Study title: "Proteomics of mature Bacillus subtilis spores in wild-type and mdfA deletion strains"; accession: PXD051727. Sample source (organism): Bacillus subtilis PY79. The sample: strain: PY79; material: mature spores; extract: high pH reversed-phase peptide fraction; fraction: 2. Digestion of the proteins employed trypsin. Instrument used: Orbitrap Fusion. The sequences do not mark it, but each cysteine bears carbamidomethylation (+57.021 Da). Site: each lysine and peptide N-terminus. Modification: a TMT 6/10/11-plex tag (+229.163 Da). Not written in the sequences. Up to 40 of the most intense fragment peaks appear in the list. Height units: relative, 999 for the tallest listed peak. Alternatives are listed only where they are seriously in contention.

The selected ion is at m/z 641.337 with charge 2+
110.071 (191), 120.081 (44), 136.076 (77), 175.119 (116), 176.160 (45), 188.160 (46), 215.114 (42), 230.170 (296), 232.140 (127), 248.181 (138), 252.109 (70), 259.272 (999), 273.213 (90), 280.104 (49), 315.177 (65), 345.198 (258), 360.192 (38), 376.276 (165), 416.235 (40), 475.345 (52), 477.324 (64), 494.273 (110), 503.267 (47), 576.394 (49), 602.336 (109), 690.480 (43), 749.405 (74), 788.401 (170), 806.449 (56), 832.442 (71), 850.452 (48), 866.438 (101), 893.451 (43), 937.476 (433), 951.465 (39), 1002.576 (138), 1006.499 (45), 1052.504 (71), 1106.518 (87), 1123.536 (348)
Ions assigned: 136.076 -> imm. Y; 175.119 -> y1; 215.114 -> y2-17; 230.170 -> whole tag; 232.140 -> y2; 273.213 -> a1; 416.235 -> b2; 494.273 -> y4; 788.401 -> b6; 866.438 -> y8; 951.465 -> b7
Candidate peptides:
  ADGSLDYVGR, 0.60
  DAGSLDYVGR, 0.35
The order of two neighbouring residues is in doubt.
Measured neutral mass: 1280.659 Da